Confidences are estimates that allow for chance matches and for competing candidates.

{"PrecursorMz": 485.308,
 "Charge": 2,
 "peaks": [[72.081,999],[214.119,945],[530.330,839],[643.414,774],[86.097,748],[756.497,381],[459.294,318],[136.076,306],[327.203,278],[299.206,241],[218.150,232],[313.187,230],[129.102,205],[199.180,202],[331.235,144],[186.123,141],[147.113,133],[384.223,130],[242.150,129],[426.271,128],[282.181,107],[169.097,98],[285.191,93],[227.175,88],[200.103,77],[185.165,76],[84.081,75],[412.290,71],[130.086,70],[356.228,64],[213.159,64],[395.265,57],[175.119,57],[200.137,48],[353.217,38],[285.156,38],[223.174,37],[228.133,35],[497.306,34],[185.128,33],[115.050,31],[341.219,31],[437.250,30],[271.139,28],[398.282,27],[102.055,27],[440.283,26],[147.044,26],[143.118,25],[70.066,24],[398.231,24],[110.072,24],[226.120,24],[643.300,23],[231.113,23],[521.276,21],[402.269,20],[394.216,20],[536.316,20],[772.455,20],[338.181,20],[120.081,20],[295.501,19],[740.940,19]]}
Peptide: GGVLLAGALAK
Assignment confidence: very strong
Formula: C44H80N12O12 | Backbone bonds with an ion: 9 of 10 | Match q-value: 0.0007 | Order not fixed by the main ion series: none
Ions assigned: 147.11 is y(1); 218.15 is y(2); 331.24 is y(3); 402.27 is y(4); 459.29 is y(5); 530.33 is y(6); 643.41 is y(7); 756.50 is y(8); 115.05 is b(2); 214.12 is b(3); 327.20 is b(4); 440.28 is b(5); 129.10 is y(1)-H2O; 130.09 is y(1)-NH3; 186.12 is a(3); 299.21 is a(4); 412.29 is a(5); 185.13 is internal LA; 185.17 is internal VL-CO; 199.18 is internal LL-CO; 200.10 is internal AGA; 213.16 is internal VL; 227.18 is internal LL; 242.15 is internal LAG; 313.19 is internal LAGA; 72.08 is imm. V; 84.08 is imm. K-NH3; 86.10 is imm. L/I

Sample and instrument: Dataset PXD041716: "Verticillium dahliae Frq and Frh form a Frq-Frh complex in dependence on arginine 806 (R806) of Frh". Organism: Verticillium dahliae JR2. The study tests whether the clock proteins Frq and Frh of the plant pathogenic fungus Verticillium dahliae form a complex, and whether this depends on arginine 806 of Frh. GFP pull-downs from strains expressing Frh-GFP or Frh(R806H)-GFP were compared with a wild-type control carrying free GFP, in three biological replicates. Conditions of this sample: strain: JR2; material: mycelium; medium: simulated xylem medium; time: 2 days; extract: GFP pull-down eluate. Digestion protease: trypsin. Instrument used: Q Exactive HF. Charge deconvolution was applied to those fragments whose charge was readable.